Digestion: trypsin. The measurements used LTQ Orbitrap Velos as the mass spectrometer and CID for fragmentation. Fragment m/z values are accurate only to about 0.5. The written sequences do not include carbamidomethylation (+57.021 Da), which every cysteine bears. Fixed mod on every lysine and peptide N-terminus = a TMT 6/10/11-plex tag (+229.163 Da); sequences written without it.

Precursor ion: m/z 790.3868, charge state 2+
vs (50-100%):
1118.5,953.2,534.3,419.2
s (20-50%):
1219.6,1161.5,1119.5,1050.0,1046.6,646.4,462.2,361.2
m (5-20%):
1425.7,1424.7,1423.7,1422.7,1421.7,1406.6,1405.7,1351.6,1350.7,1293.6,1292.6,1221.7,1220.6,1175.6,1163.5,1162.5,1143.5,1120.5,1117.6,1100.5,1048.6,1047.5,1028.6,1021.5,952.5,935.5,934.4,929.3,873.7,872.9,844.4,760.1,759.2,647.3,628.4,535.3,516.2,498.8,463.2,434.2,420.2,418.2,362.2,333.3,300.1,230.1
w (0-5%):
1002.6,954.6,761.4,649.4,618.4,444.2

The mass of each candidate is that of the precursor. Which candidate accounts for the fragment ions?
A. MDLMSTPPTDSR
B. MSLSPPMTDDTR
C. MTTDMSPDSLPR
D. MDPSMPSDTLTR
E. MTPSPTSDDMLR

Choose E, MTPSPTSDDMLR. Ion matches (b and y): 3 for A, 4 for B, 5 for C, 3 for D and 15 for E.

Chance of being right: 99%
What each peak is: 419.2 [y3] | 534.3 [y4] | 649.4 [y5] | 934.4 [y8] | 1021.5 [y9] | 1118.5 [y10] | 1219.6 [y11] | 361.2 [b1] | 462.2 [b2] | 646.4 [b4] | 844.4 [b6] | 1046.6 [b8] | 1161.5 [b9] | 1292.6 [b10] | 1405.7 [b11] | 516.2 [y4-H2O] | 1100.5 [y10-H2O] | 444.2 [b2-H2O] | 628.4 [b4-H2O] | 1028.6 [b8-H2O] | 1143.5 [b9-H2O] | 333.3 [a1] | 434.2 [a2] | 618.4 [a4] | 362.2 [b1 isotope] | 420.2 [y3 isotope] | 463.2 [b2 isotope] | 535.3 [y4 isotope] | 647.3 [b4 isotope] | 935.5 [y8 isotope] | 1047.5 [b8 isotope] | 1119.5 [y10 isotope] | 1162.5 [b9 isotope] | 1220.6 [y11 isotope] | 1293.6 [b10 isotope] | 1406.6 [b11 isotope]